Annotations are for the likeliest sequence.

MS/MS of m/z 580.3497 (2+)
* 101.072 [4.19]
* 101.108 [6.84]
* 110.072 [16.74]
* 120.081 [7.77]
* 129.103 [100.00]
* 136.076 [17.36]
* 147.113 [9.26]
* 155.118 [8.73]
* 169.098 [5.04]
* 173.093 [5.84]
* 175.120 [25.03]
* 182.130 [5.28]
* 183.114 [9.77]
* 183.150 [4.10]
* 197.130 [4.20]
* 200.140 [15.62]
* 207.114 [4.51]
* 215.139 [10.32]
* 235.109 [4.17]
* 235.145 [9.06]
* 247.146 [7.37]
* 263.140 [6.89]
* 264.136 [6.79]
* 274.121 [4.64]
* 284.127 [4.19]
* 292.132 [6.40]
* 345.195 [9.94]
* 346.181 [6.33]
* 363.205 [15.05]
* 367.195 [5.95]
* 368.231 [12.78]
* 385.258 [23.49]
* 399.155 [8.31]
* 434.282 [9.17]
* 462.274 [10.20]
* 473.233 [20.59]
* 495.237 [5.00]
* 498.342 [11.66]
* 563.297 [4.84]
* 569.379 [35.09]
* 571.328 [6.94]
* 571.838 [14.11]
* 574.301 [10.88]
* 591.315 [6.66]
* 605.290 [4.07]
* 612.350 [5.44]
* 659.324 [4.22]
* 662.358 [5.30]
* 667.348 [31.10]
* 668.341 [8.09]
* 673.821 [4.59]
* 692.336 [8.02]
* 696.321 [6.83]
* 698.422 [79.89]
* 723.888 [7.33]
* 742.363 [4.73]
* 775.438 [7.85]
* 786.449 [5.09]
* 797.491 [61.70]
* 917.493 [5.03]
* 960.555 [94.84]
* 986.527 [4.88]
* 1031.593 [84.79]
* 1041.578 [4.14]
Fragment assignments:
175.12	y_1
385.26	y_3
498.34	y_4
569.38	y_5
698.42	y_6
797.49	y_7
960.56	y_8
1031.59	y_9
200.14	b_2
363.21	b_3
462.27	b_4
591.32	b_5
662.36	b_6
775.44	b_7
368.23	y_3-17
182.13	b_2-18
183.11	b_2-17
345.20	b_3-18
346.18	b_3-17
101.11	a_1
571.84	prec-17^2
207.11	internal AY-28
235.11	internal AY
235.15	internal YV-28
263.14	internal YV
136.08	Y immonium
Candidate peptides:
  KAYVEAIPLR [near certain]
Modifications: none; Molecular formula: C54H90N14O14; Monoisotopic mass: 1158.6761 Da; Mass error: +7.5 ppm; Intensity explained: 61%; Bonds covered: 8 of 9; Protein's organism: Nitratidesulfovibrio vulgaris; Observed mass: 1158.685 Da; Stretches of unproven order: P8-L9

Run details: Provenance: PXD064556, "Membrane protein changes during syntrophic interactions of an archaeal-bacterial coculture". Species listed for the study: Nitratidesulfovibrio vulgaris str. Hildenborough and Methanococcus maripaludis S2. The sample: material: whole cells; medium: CCMA medium, anaerobic, 37 °C; time: stationary phase. Digestion: trypsin. These are HCD spectra acquired on Orbitrap Exploris 480.